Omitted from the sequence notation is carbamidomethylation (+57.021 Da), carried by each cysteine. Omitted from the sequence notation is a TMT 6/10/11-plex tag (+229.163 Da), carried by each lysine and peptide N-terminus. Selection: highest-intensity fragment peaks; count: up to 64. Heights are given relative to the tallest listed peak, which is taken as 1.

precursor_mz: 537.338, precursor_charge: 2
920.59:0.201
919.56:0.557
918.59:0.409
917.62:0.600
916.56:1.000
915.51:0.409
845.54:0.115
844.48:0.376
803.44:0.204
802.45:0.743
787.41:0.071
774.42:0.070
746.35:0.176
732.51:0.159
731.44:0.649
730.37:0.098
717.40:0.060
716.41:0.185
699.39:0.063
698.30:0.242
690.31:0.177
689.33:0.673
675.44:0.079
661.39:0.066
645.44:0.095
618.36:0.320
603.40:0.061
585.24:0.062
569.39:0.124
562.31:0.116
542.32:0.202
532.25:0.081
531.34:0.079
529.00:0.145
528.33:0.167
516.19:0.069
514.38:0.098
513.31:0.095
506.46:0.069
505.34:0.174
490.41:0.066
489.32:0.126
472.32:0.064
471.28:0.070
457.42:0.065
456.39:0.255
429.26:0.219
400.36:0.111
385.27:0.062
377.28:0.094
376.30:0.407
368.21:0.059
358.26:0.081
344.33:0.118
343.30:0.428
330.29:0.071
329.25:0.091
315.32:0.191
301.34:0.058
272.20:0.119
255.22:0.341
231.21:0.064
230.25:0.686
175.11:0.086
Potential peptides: {"GAALFLPR": 0.99}
PTMs: only the fixed ones
Explained intensity: 26%
Cleavages seen: 7 of 7
From protein: Protein phosphatase Slingshot homolog 2 (SSH2, Q76I76)
Protein positions: 46-53
Taxon: Homo sapiens
Neutral mass: 1072.661 Da
Residues whose order the peaks leave open: none
Peak identities: 175.11 = y1 +R, 272.20 = y2 +P, 385.27 = y3 +L, 532.25 = y4 +F, 645.44 = y5 +L, 716.41 = y6 +A, 787.41 = y7 +A, 358.26 = b2 +GA, 429.26 = b3 +A, 542.32 = b4 +L, 689.33 = b5 +F, 802.45 = b6 +L, 368.21 = y3-17, 661.39 = a5, 774.42 = a6, 528.33 = precursor-18^2+, 690.31 = b5 isotope, 717.40 = y6 isotope, 803.44 = b6 isotope

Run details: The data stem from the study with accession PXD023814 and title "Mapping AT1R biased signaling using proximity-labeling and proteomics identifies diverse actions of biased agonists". The biological material was derived from Homo sapiens. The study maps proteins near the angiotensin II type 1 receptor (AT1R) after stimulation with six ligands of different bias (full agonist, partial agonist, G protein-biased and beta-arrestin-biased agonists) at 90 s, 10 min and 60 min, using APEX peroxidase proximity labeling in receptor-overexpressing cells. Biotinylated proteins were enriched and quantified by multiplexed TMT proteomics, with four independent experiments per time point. Sample details: material: cells (streptavidin-enriched proximity-labeled proteins); genotype: doxycycline-inducible AT1R-APEX overexpression; extract: biotin-streptavidin enrichment; method: TMT multiplexed labeling, Orbitrap. Peptides were generated by digestion with trypsin. Fragmented by CID. Fragment masses are of low resolution, good to about 0.5 m/z.